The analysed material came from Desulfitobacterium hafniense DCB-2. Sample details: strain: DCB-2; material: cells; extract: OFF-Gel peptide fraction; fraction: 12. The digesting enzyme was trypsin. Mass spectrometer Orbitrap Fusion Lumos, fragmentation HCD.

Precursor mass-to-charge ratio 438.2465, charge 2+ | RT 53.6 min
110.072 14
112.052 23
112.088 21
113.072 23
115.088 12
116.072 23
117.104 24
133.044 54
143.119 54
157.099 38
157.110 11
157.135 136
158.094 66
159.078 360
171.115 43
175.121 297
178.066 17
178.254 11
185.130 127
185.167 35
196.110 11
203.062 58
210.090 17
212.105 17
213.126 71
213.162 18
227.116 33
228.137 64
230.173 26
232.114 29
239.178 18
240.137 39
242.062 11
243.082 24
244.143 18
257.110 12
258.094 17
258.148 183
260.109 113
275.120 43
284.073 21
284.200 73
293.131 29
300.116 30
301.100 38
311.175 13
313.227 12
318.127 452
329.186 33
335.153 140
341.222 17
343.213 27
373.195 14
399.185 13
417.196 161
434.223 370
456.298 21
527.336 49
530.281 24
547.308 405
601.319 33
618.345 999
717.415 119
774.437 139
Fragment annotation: y1+ = 175.121; y2+ = 335.153; y3+ = 434.223; y4+ = 547.308; y5+ = 618.345; y6+ = 717.415; y7+ = 774.437; b2+ = 159.078; b3+ = 258.148; b4+ = 329.186; y1-H2O+ = 157.110; y1-NH3+ = 158.094; y2-NH3+ = 318.127; y3-NH3+ = 417.196; y4-NH3+ = 530.281; y5-NH3+ = 601.319; b3-H2O+ = 240.137; b4-H2O+ = 311.175; internal VA-CO = 143.119; internal GV = 157.099; internal AI-CO = 157.135; internal VA = 171.115; internal AI = 185.130; internal IV-CO = 185.167; internal IV = 213.162; internal GVA = 228.137; internal VC[Carbamidomethyl]-CO = 232.114; internal VC[Carbamidomethyl] = 260.109; internal VAI = 284.200; internal GVAI = 341.222; internal IVC[Carbamidomethyl] = 373.195; immonium R-NH3 = 112.088; immonium C(cam) = 133.044
First choice: TGVAIVC[Carbamidomethyl]R 99%
Modified residues: carbamidomethylation on C7 | Monoisotopic mass: 874.4695 Da | Share of listed intensity explained: 86% | Cleavages seen: 7 of 7 | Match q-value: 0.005 | From protein: Chaperonin GroEL (groEL, B8FNT7) | Protein positions: 435-442 | Species: Desulfitobacterium hafniense | Observed mass: 874.478 Da